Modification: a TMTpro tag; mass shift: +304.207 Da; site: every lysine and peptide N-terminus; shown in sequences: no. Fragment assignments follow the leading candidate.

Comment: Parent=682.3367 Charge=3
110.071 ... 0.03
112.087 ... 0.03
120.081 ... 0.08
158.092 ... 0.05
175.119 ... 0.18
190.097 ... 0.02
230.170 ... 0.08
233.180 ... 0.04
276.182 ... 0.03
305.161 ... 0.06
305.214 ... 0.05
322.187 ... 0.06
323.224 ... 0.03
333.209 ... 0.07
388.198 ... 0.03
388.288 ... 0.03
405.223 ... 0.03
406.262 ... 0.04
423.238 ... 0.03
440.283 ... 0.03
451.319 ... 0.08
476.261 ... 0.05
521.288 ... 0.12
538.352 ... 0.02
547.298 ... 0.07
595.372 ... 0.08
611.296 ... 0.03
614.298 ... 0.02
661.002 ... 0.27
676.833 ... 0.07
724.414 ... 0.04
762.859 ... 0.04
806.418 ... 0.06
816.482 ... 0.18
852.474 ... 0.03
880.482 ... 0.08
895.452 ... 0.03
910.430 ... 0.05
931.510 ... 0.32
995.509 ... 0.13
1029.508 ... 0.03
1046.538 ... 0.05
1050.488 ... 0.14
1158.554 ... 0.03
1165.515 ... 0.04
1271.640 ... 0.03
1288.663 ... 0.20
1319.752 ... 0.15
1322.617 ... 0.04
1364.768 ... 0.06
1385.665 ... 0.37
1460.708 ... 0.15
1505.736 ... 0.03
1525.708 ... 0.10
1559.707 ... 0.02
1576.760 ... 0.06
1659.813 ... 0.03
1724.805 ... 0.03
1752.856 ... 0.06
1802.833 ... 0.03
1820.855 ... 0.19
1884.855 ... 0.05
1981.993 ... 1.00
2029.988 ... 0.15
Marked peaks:
| m/z | ion |
|---|---|
| 175.119 | y1 +R |
| 322.187 | y2 +F |
| 611.296 | y5 +AAM(+15.99) |
| 880.482 | y7 +RL |
| 995.509 | y8 +D |
| 676.833 | y11^2+ +IED |
| 762.859 | y13^2+ +GD |
| 406.262 | b1 +T |
| 521.288 | b2 +D |
| 806.418 | b5 +GDI |
| 1050.488 | b7 +ED |
| 1165.515 | b8 +D |
| 1505.736 | b11 +RLA |
| 158.092 | y1-NH3 |
| 305.161 | y2-NH3 |
| 405.223 | y3-CH4SO |
| 476.261 | y4-CH4SO |
| 547.298 | y5-CH4SO |
| 816.482 | y7-CH4SO |
| 931.510 | y8-CH4SO |
| 1046.538 | y9-CH4SO |
| 1288.663 | y11-CH4SO |
| 1460.708 | y13-CH4SO |
| 1659.813 | b13-CH4SO |
| 661.002 | p-CH4SO^3+ |
| 112.087 | Imm-R-NH3 |
| 120.081 | Imm-F |
| 305.214 | tag ion |
Suggested sequence: TDGDIEDDRLAAM(+15.99)FR
Match confidence: very strong, 99%
PTMs: oxidation on M13; Error: +1.3 ppm; Explained intensity: 45%; Bonds covered: 10 of 14; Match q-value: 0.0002; Protein match: Acetyl-CoA carboxylase 1 (Acaca, Q5SWU9); Protein positions: 1294-1308; Taxon: Mus musculus; Precursor neutral mass: 2043.988 Da; Order not shown by the fragments: G3-D4, E6-D7, R9-L10, A12-M13

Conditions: The sample was taken from Mus musculus. Sample conditions: strain: C57BL/6J; genotype: wild type; mixed in run: ages 6, 15, 24 and 30 months. Digestion: trypsin. Acquired on Orbitrap Fusion Lumos.